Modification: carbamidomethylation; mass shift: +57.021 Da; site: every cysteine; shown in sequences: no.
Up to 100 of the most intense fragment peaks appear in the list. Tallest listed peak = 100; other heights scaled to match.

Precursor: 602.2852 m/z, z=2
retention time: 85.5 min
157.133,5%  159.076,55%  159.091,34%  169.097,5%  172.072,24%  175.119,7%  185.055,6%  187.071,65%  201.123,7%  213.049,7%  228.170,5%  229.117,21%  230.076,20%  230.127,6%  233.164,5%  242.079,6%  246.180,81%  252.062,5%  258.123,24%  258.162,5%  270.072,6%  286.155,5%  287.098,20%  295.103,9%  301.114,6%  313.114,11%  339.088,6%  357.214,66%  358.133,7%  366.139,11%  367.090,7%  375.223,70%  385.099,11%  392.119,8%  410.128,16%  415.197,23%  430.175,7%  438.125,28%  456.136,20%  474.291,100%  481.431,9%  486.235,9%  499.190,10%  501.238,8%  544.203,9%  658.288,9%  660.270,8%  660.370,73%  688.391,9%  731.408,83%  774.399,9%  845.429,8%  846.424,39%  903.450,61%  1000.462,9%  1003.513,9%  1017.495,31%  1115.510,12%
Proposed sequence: ADNGDAWVEVK
Match confidence: 0.99
Calculated mass: 1202.5568 Da | Precursor mass error: -0.8 ppm | Bond coverage: 8 of 10 | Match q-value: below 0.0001 | Species: Pseudomonas aeruginosa | Stretches of unproven order: A1-D2, V10-K11
Peaks accounted for: {"159.076": "a2", "159.091": "immonium W", "172.072": "internal NG", "187.071": "b2", "201.123": "internal VE-28", "228.170": "y2-18", "229.117": "internal VE", "230.076": "internal DN", "230.127": "internal AW-28", "246.180": "y2", "258.123": "internal AW", "258.162": "internal WV-28", "286.155": "internal WV", "287.098": "internal DNG", "301.114": "b3", "357.214": "y3-18", "358.133": "b4", "375.223": "y3", "415.197": "internal WVE", "456.136": "b5-17", "474.291": "y4", "486.235": "internal AWVE", "544.203": "b6", "660.370": "y5", "731.408": "y6", "846.424": "y7", "903.450": "y8", "1000.462": "y9-17", "1017.495": "y9", "1115.510": "y10-17"}

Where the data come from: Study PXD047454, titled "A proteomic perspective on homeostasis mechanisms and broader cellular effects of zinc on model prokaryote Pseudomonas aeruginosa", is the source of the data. Taxonomy: Pseudomonas aeruginosa PAO1. Sample conditions: material: cells; medium: M9 minimal medium; time: 16 h (mid-log phase). Digestion: trypsin. Instrument: Q Exactive.